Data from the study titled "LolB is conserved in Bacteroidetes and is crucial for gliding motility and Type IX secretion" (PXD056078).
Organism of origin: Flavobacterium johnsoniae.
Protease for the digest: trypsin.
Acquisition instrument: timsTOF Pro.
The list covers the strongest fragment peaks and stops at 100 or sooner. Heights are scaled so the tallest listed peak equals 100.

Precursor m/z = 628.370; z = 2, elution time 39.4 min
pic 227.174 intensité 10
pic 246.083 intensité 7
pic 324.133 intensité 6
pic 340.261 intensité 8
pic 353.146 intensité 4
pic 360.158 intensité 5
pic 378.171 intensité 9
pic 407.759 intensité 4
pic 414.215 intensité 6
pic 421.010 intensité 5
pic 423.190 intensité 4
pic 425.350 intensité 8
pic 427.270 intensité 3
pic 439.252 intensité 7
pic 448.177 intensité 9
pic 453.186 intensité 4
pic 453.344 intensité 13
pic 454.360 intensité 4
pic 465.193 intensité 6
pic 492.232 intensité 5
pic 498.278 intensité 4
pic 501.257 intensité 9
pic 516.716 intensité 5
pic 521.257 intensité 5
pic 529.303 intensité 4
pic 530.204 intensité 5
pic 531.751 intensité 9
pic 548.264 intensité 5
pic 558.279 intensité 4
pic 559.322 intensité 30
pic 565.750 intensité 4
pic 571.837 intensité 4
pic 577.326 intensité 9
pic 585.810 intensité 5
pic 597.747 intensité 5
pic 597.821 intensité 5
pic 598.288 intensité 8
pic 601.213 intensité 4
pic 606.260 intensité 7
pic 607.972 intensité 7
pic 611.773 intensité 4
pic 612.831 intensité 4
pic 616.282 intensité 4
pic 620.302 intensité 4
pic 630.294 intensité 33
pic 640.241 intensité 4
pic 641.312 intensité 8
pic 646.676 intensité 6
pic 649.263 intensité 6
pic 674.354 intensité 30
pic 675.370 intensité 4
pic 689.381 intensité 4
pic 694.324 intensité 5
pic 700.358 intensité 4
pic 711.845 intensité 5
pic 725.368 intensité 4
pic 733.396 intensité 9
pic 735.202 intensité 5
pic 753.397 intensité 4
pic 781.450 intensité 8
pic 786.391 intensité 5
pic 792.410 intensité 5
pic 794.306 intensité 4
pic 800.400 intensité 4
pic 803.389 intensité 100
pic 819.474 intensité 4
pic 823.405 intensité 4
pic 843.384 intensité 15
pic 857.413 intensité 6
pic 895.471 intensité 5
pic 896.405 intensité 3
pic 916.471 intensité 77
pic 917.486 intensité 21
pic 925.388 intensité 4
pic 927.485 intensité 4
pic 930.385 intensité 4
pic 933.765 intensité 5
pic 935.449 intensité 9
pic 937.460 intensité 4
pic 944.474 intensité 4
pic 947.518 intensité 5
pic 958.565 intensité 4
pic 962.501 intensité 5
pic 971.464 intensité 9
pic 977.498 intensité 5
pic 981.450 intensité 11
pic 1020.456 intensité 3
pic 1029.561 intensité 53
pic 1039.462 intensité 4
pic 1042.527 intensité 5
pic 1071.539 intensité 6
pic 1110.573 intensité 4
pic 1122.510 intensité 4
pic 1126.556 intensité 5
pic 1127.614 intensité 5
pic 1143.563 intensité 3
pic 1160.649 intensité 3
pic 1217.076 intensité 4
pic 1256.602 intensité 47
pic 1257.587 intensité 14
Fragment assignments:
- y5, 559.322
- y6, 674.354
- y7, 803.389
- y8, 916.471
- y9, 1029.561
- b2, 227.174
- b3, 340.261
- b4, 453.344
- a4, 425.350
Matches:
* ILIIEDEAAIR, likely, 70%
* IIIIEDEAAIR, long shot, 30%
I/L variants: identical fragment masses.
Neutral mass: 1254.725 Da